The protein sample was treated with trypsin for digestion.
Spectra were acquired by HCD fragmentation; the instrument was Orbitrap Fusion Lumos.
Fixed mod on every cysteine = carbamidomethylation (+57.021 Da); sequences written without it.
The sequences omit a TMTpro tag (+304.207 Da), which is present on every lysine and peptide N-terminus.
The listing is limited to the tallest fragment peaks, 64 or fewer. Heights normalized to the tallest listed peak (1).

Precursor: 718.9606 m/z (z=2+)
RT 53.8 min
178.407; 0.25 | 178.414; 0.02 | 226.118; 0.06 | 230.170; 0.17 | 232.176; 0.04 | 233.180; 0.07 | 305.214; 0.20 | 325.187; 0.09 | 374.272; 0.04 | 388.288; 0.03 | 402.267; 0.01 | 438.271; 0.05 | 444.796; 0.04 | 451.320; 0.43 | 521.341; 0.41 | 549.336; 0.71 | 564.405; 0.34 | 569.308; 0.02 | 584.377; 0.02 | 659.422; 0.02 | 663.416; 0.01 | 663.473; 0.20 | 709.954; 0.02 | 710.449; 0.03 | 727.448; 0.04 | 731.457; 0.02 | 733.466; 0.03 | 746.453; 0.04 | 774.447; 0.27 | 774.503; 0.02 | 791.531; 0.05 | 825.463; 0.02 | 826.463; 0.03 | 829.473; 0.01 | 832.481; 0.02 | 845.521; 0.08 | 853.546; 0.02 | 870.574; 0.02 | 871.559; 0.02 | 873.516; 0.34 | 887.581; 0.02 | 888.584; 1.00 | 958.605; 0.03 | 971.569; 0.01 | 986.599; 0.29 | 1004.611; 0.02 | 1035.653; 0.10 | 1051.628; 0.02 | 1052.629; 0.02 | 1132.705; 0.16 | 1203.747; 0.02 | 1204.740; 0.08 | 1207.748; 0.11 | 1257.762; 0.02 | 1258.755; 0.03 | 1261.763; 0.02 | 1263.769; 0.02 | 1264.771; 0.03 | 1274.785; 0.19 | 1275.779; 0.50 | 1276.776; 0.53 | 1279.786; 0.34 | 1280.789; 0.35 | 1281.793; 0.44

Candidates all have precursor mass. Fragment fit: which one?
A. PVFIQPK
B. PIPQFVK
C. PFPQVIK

Which one? C, PFPQVIK.

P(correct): 99%
Annotation: y5 = 888.584, b2 = 549.336, y1 = 451.320, a2 = 521.341, b5 = 873.516, y2 = 564.405, b6 = 986.599, b4 = 774.447, cleaved tag = 305.214, y3 = 663.473, y6 = 1035.653, internal-PQV = 325.187, a5 = 845.521, internal-PQ = 226.118, y4 = 791.531, internal-PQVI = 438.271, y5(2+) = 444.796, a4 = 746.453, a1 = 374.272, a6 = 958.605, precursor-17(2+) = 710.449, y4-17 = 774.503, precursor-18(2+) = 709.954, y5-17 = 871.559, b1 = 402.267